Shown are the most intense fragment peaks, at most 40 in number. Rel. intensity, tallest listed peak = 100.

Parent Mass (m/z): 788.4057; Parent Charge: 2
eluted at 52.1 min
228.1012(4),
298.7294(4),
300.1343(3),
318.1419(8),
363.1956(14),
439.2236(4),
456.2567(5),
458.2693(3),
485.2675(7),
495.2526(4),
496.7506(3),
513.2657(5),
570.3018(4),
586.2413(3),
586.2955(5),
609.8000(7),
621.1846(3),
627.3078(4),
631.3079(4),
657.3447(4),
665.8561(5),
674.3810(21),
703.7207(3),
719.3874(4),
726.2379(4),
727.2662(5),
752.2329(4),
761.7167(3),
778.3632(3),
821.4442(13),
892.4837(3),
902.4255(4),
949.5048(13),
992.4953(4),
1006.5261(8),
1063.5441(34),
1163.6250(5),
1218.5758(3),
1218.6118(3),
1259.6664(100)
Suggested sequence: GSTAPVGGGAFPTISTR 99%
Modified residues: none; Theoretical neutral mass: 1574.8053 Da; Mass error: -5.3 ppm; Matched intensity: 72%; Bond coverage: 9 of 16; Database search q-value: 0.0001; Measured neutral mass: 1574.797 Da
Marked peaks:
228.1012 → b_3-H2O
363.1956 → y_3
458.2693 → y_4-H2O
485.2675 → a_6
495.2526 → b_6-H2O
513.2657 → b_6
627.3078 → b_8
657.3447 → y_6-NH3
665.8561 → y_14++
674.3810 → y_6
821.4442 → y_7
892.4837 → y_8
902.4255 → b_11
949.5048 → y_9
1006.5261 → y_10
1063.5441 → y_11
1259.6664 → y_13

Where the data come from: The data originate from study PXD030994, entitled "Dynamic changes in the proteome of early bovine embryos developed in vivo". Sample organism: Bos taurus. Recorded for this sample: strain: Holstein (donor dams); material: pooled embryos; setting: developed in vivo; time: blastocyst. Proteins were subjected to digestion with trypsin. MS instrument: timsTOF Pro.